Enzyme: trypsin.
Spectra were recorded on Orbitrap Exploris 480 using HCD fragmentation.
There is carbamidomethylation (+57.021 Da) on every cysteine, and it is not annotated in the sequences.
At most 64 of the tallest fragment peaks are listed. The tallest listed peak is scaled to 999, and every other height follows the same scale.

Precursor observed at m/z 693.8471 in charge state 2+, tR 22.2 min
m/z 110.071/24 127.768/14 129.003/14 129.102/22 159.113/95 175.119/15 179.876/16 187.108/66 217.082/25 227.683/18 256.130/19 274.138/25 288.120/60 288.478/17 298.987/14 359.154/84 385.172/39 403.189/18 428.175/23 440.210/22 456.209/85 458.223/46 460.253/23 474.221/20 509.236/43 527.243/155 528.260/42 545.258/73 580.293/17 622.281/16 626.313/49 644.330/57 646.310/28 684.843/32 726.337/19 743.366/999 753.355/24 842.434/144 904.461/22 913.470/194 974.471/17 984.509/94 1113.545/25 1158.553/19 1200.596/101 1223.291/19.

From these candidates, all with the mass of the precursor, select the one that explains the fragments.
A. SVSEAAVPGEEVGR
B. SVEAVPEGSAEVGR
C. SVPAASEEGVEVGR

Result: A, SVSEAAVPGEEVGR. Series b and y, matched ions: 15 for A, 4 for B and 4 for C.

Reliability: 99%
Ions assigned: a2 = 159.113; y1 = 175.119; b2 = 187.108; SE internal = 217.082; b3-18 = 256.130; b3 = 274.138; SEA internal = 288.120; SEAA internal = 359.154; b4-18 = 385.172; b4 = 403.189; b5-18 = 456.209; y4 = 460.253; b5 = 474.221; b6-18 = 527.243; b6 = 545.258; b7-18 = 626.313; b7 = 644.330; y6 = 646.310; parent-18(2+) = 684.843; y7-17 = 726.337; y7 = 743.366; y8 = 842.434; y9 = 913.470; y10 = 984.509; y11 = 1113.545; y12 = 1200.596